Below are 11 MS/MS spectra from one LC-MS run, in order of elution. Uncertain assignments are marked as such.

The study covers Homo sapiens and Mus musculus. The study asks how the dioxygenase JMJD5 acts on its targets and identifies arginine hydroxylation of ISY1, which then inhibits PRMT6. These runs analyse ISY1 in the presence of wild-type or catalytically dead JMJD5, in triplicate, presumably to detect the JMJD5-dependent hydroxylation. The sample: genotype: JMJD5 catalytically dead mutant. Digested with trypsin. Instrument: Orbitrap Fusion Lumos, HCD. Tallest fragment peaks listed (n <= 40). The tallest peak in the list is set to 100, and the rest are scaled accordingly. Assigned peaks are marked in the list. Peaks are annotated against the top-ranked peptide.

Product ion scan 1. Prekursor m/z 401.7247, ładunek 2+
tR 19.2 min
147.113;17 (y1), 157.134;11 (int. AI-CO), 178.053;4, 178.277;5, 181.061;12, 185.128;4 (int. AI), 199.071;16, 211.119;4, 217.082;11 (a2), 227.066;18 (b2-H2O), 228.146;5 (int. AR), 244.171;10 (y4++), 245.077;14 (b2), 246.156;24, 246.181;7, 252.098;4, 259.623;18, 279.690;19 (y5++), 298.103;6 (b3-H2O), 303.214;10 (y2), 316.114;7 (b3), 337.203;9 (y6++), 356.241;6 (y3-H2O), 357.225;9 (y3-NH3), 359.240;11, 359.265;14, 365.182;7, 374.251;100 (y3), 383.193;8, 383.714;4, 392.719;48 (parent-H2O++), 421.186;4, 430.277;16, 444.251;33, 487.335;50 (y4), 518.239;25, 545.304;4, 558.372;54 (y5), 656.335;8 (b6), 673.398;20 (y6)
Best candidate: EDAIARK, probability 0.99
Monoisotopic mass: 801.4345 Da
Precursor neutral mass: 801.435 Da
Order taken from the database: none

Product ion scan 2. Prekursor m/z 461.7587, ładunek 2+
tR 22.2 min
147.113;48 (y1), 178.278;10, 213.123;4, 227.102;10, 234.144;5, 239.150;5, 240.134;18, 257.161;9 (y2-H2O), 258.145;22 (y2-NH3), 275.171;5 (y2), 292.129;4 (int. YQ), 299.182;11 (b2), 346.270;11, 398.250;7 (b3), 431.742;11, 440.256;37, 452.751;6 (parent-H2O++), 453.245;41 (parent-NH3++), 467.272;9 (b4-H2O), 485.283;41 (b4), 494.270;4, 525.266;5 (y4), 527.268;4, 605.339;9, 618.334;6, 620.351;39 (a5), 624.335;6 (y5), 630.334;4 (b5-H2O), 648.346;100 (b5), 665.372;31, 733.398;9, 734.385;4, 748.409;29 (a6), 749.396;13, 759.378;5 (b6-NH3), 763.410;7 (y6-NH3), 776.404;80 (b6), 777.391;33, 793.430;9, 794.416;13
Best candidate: (carb)-VRVSYQK, probability 0.90
Monoisotopic mass: 921.5032 Da
Precursor neutral mass: 921.503 Da
Order taken from the database: V1-R2

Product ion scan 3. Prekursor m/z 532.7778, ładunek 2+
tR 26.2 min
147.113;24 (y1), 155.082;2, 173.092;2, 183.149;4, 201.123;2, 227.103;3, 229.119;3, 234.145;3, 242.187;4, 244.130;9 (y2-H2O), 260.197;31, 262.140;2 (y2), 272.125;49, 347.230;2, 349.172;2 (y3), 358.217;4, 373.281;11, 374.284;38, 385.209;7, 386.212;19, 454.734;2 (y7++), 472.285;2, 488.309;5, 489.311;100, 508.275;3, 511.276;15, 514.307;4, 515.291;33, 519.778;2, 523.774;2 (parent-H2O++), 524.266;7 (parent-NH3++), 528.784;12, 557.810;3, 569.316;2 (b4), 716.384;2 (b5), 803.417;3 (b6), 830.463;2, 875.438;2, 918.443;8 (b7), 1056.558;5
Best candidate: (carb)-LQRQFSDK, probability 0.40
Precursor neutral mass: 1063.541 Da

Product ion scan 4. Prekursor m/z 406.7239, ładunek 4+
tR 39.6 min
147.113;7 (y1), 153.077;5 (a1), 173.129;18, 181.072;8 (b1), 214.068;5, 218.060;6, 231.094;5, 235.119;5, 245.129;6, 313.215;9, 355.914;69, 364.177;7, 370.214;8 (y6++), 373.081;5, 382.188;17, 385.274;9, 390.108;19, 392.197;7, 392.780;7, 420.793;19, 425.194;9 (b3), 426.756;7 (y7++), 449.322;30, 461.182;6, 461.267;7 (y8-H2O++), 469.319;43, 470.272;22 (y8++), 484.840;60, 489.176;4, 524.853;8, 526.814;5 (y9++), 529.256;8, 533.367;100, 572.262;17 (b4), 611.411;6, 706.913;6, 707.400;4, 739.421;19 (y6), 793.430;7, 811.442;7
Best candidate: (carb)-HPFFLSLGERIHK, probability 0.50
Precursor neutral mass: 1622.866 Da

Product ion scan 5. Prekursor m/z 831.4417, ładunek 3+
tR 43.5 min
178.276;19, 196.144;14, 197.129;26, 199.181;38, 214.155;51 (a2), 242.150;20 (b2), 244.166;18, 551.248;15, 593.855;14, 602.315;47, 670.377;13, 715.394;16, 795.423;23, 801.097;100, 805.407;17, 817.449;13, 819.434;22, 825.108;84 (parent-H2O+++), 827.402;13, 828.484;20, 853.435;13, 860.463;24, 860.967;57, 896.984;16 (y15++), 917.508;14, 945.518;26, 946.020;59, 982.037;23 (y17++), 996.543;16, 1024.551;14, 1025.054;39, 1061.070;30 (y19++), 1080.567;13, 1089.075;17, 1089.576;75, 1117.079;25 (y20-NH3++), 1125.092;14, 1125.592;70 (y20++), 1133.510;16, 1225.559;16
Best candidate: QIEGTGISM(ox)SAC(cam)REIALLRELK via the M+1 peak, probability 0.60
Precursor neutral mass: 2491.303 Da (M+1 peak)

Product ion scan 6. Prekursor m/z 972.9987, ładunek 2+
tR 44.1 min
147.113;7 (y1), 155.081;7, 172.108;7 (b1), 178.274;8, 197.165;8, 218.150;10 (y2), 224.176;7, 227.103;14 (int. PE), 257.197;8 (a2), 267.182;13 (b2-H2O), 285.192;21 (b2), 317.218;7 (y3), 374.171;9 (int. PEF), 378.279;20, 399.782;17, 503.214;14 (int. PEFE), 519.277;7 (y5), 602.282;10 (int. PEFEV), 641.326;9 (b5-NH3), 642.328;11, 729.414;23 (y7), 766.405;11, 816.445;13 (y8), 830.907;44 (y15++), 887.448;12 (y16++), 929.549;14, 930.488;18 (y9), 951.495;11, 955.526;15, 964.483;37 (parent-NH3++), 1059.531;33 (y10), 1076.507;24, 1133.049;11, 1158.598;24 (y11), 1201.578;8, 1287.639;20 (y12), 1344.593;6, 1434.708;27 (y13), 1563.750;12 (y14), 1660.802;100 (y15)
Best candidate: (carb)-KIPEFEVENSPLSDVAK, probability 0.90
Monoisotopic mass: 1943.9840 Da
Precursor neutral mass: 1943.983 Da
Order taken from the database: P11-L12, S13-D14

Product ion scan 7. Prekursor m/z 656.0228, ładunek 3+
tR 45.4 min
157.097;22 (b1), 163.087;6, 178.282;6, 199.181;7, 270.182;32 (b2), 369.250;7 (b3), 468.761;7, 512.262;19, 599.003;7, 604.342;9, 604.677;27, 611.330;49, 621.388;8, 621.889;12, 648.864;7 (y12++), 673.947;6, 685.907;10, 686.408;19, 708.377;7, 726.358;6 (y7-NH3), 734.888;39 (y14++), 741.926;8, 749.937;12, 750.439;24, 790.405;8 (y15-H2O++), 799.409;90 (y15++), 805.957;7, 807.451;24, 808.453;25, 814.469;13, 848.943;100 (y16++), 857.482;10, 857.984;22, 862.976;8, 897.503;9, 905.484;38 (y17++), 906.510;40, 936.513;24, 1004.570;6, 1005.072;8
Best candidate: (carb)-LLVEGDNLRAVMATHGVK, probability 0.35
Precursor neutral mass: 1965.047 Da

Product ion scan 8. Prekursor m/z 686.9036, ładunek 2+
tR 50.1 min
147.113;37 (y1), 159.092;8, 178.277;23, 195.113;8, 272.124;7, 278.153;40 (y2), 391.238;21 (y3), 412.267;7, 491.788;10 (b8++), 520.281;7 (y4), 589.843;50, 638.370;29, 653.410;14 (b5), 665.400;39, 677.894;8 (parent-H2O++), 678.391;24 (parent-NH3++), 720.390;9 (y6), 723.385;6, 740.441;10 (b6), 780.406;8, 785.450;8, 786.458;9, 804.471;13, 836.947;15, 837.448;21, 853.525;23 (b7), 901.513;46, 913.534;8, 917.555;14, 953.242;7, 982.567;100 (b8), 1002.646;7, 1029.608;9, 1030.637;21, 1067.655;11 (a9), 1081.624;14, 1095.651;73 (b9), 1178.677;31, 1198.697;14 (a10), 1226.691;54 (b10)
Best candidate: (carb)-NLRILSLELMK, probability 0.35
Precursor neutral mass: 1371.793 Da

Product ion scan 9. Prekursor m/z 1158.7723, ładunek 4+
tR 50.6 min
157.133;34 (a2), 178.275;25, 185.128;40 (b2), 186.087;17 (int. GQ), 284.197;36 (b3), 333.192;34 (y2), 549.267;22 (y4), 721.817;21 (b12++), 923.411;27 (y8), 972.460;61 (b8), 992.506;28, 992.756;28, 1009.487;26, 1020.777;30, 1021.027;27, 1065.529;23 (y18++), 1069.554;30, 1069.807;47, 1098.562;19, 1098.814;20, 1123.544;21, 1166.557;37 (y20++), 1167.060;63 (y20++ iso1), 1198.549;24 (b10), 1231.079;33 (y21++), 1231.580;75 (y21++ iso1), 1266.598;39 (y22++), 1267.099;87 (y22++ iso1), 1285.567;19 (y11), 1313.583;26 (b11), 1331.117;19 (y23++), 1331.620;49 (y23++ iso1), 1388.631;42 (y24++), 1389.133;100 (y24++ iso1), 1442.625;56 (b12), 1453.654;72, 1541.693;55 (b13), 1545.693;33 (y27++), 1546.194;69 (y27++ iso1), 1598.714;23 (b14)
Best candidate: ALVLDC(cam)HYPEDEVGQEDEAESDIFSIREVSFQSTGESEWK via the M+1 peak, probability 0.90
Monoisotopic mass: 4630.0606 Da
Precursor neutral mass: 4631.060 Da (M+1 peak)
Order taken from the database: A1-L2, L4-Y8, P9-E10, Q15-E16, S21-D22, I23-V29, S30-Q32, S33-E36, S37-E38, W39-K40

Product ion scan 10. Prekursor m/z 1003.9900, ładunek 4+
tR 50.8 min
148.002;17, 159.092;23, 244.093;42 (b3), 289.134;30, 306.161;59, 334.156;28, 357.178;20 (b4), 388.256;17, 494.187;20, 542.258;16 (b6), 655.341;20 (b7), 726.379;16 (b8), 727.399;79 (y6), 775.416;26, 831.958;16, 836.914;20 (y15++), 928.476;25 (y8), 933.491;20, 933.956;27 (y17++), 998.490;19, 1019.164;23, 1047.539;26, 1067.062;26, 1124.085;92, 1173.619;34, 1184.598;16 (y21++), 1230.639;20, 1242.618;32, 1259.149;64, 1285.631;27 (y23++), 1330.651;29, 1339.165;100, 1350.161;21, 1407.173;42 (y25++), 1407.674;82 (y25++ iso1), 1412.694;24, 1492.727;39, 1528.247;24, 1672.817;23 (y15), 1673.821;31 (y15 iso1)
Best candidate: DAGLGQLATMAGIDQSDFQLLGHPQMTSTVSNPPKEEK via the M+1 peak, probability 0.60; DAGLGQLATMAGIDQ(deam)SDFQLLGHPQMTSTVSNPPKEEK, probability 0.25
The 1 Da shift has two readings: isotope or deamidation.
Precursor neutral mass: 4011.931 Da (M+1 peak)

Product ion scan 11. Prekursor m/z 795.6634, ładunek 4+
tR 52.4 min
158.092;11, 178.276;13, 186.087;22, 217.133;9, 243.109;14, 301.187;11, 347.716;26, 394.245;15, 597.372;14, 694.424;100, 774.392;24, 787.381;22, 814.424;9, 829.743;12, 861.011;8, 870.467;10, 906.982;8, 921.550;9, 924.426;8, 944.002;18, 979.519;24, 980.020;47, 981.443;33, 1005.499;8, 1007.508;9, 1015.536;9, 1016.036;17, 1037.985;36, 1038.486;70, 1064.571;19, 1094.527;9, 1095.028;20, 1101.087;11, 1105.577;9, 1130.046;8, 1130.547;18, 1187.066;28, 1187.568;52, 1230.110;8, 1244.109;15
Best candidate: not identified
Precursor neutral mass: 3178.624 Da